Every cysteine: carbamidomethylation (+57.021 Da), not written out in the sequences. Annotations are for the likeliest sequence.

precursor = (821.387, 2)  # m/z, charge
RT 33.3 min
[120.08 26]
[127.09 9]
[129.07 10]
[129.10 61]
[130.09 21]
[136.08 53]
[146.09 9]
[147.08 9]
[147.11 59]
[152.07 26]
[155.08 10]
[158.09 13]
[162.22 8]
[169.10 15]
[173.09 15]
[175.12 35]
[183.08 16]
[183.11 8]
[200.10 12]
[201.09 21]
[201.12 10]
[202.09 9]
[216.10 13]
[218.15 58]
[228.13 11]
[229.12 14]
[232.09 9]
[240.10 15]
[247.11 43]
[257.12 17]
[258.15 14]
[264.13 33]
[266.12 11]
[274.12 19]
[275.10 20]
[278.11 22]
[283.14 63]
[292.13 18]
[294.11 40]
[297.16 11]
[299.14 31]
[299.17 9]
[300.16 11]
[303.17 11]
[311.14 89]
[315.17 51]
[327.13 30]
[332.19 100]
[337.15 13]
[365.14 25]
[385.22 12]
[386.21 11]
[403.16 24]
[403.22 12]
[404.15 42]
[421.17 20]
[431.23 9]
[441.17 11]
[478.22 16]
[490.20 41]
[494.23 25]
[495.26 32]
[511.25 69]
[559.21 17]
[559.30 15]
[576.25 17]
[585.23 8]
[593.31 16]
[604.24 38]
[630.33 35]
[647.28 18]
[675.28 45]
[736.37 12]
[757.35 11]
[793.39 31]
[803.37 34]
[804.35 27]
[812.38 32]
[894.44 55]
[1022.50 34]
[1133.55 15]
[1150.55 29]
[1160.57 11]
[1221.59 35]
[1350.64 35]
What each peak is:
y1+ +R 175.12
y2+ +Q 303.17
y3+ +Q 431.23
y4+ +Q 559.30
y5+ +A 630.33
y6+ +Y 793.39
y7+ +T 894.44
y8+ +Q 1022.50
y9+ +Q 1150.55
y10+ +A 1221.59
y11+ +E 1350.64
y12++ +Y 757.35
b2+ +QY 292.13
b3+ +E 421.17
y1-NH3+ 158.09
y9-NH3+ 1133.55
b2-H2O+ 274.12
b2-NH3+ 275.10
b3-H2O+ 403.16
b3-NH3+ 404.15
a2+ 264.13
prec-H2O++ 812.38
Y immonium 136.08
Proposed sequence: QYEAQQTYAQQQR
Probability: 99%
Modified residues: none; Explained intensity: 29%; Bond coverage: 12 of 12; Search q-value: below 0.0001; Precursor neutral mass: 1640.759 Da; Order not fixed by the main ion series: none

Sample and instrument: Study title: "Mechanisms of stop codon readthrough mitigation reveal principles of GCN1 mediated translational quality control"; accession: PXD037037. The study covers Caenorhabditis elegans and Homo sapiens. Proteolysis was carried out with trypsin. Spectra from Q Exactive HF, fragmentation method HCD.